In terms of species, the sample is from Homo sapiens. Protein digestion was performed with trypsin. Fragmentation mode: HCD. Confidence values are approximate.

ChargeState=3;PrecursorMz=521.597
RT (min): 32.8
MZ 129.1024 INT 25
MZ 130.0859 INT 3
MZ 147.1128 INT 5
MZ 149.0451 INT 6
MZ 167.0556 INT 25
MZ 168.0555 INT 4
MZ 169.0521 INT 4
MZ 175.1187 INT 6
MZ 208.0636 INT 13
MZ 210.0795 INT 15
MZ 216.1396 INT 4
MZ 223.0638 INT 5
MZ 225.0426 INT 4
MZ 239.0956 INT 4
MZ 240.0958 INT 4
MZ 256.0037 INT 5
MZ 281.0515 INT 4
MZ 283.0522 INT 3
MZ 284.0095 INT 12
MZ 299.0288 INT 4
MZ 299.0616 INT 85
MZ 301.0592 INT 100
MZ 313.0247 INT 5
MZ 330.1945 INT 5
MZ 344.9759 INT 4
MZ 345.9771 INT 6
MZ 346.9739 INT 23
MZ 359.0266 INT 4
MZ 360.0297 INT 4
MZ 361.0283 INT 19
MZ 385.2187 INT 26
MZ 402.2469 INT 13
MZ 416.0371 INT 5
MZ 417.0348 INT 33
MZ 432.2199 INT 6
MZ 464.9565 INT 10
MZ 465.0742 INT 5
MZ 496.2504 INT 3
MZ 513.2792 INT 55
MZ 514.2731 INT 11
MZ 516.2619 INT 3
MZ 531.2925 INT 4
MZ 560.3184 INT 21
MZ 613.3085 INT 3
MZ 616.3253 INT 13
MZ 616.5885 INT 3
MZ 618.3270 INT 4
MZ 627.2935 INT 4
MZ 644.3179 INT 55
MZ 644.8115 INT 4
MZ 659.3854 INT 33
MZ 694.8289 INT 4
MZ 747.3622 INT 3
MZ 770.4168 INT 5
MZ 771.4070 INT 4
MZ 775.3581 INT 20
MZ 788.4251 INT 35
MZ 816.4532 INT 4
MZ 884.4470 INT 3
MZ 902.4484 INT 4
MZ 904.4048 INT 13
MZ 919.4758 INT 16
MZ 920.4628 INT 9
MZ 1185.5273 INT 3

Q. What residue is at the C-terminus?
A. Lysine (K).

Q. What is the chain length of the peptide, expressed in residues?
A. Residue count: 12.

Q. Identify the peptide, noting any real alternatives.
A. RLDQMMEVERQK (confident, 99%)

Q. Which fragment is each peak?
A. y1-H2O 129.10, y1-NH3 130.09, y1 147.11, y3++ 216.14, y5++ 330.19, b3 385.22, b4-NH3 496.25, b4 513.28, y4 560.32, a5 616.33, b5-NH3 627.29, b5 644.32, b10++ 644.81, y5 659.39, y11-H2O++ 694.83, a6 747.36, y6-H2O 770.42, y6-NH3 771.41, b6 775.36, y6 788.43, y7-NH3 902.45, b7 904.40, y7 919.48